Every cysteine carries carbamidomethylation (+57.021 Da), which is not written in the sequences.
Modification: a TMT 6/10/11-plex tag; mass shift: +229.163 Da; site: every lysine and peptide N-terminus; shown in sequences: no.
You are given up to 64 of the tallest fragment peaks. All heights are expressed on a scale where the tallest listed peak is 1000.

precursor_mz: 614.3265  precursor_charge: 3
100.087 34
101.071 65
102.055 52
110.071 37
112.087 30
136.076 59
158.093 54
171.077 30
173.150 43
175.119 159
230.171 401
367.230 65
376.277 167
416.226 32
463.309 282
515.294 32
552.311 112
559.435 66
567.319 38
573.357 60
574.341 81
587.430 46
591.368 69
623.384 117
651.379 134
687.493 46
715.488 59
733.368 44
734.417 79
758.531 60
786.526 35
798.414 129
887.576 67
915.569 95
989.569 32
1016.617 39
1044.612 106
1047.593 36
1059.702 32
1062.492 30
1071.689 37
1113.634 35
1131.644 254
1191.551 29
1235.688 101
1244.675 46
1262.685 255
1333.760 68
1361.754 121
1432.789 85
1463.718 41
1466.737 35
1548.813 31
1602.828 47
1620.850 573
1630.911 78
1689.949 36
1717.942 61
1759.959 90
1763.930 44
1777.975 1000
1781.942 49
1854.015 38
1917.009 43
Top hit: KQAEESMVASM[Oxidation]R (prob. 0.95)
Calculated monoisotopic mass: 1839.9588 Da
Error: -0.6 ppm
Explained intensity: 37%
Cleavages seen: 10 of 11
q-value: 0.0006
Source protein: ADP-ribosylation factor GTPase-activating protein 2 (ARFGAP2, Q8N6H7)
Location: 264-275
Protein's organism: Homo sapiens
Precursor neutral mass: 1839.958 Da
Peaks accounted for: 230.171 (tag ion) | 1262.685 (b7) | 1131.644 (b6) | 175.119 (y1) | 1361.754 (b8) | 1044.612 (b5) | 915.569 (b4) | 1432.789 (b9) | 1333.760 (a8) | 887.576 (a4) | 559.435 (a1) | 101.071 (immonium Q) | 758.531 (a3) | 715.488 (b2) | 158.093 (y1-NH3) | 102.055 (immonium E) | 687.493 (a2) | 1244.675 (b7-H2O) | 587.430 (b1) | 733.368 (y7-CH4SO) | 1016.617 (a5) | 1113.634 (b6-H2O) | 786.526 (b3) | 515.294 (y5-CH4SO) | 416.226 (y4-CH4SO) | 112.087 (immonium R-NH3) | 1062.492 (y10-CH4SO)

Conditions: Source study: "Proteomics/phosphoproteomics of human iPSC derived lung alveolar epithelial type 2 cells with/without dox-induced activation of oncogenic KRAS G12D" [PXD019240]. Species: Homo sapiens. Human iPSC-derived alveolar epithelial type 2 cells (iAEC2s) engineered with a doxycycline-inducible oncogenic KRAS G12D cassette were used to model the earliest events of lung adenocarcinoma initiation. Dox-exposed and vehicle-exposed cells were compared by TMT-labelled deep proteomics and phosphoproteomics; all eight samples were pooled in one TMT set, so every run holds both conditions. Recorded for this sample: strain: iPSC line with NKX2-1 GFP and SFTPC tdTomato reporters; material: iPSC-derived alveolar epithelial type 2 cells; genotype: doxycycline-inducible KRAS G12D in AAVS1; extract: whole proteome; tmt mix: doxycycline vs vehicle. The peptides come from proteins digested with trypsin. The experiment used Q Exactive HF-X as its mass spectrometer. Peaks come from MaxQuant's processed lists, in which most multiply charged fragments are given as 1+.